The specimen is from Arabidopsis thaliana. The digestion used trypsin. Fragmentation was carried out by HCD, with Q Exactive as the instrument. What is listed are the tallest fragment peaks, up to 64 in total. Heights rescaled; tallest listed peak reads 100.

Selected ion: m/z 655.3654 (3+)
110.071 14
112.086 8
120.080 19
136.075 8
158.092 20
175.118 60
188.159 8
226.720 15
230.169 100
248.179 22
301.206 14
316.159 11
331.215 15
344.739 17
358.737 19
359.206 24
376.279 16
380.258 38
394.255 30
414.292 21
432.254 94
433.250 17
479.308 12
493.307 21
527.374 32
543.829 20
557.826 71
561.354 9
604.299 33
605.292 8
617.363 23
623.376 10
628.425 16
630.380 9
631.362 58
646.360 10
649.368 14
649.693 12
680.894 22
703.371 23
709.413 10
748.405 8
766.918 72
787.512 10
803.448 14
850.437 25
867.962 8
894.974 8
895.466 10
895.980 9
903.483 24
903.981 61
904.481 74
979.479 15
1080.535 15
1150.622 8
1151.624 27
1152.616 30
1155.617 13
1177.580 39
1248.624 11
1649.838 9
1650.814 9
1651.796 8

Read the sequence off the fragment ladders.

The precursor at m/z 655.3654 with charge 3+ has a neutral mass of 1963.074 Da.

We read the y series from the C-terminus, starting from water plus a proton (19.018):
y1 175.118: +156.100 = R
y ion 432.254: +257.136 = possibly A + W, or R + T
y ion 604.299: +172.045 = possibly D + G
y ion 703.371: +99.072 = V
y ion 850.437: +147.066 = F
y ion 979.479: +129.042 = E
y ion 1080.535: +101.056 = T
y ion 1177.580: +97.045 = P
y ion 1248.624: +71.044 = A
Taking the last y ion from MH+ leaves 715.46 = possibly E + K(+229.16), after taking off the terminal +229.16

The b series goes from the N-terminus, and its starting value is a proton (1.007):
b1 359.206: +358.199 = E with the terminal +229.16
b3 787.512: +428.306 = possibly A + K(+229.16)

Across the two ladders, b 359.206 to the complement of y 1248.624: 357.26 = K(+229.16)

These singly charged ions give only part of the sequence: (+229.16)-EK(+229.16)APTEFV[gap 172.045][gap 257.136]R.

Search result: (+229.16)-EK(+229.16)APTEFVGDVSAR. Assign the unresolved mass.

The gap of 172.045 is GD, calculated 172.048.
The gap of 257.136 is VSA, calculated 257.138.
The peptide's calculated mass is 1963.078 Da.

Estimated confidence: secure, 99%
Marked peaks: cleaved tag at 230.169 | y(4) at 432.254 | b(10)(2+) at 766.918 | b(6)(2+) at 557.826 | y(1) at 175.118 | b(7)(2+) at 631.362 | y(11) at 1177.580 | y(6) at 604.299 | b(3)(2+) at 394.255 | y(8) at 850.437 | b(1) at 359.206 | y(7) at 703.371 | b(8)(2+) at 680.894 | b(5)(2+) at 493.307 | y(1)-17 at 158.092 | b(2)(2+) at 358.737 | immonium F at 120.080 | y(4) iso1 at 433.250 | y(10) at 1080.535 | a(1) at 331.215 | y(9) at 979.479 | prec-18(3+) at 649.368 | y(13)(2+) at 803.448 | prec-17(3+) at 649.693 | y(12) at 1248.624 | y(3)-17 at 316.159 | b(9)(2+) at 709.413 | b(3) at 787.512 | y(6) iso1 at 605.292 | immonium R-17 at 112.086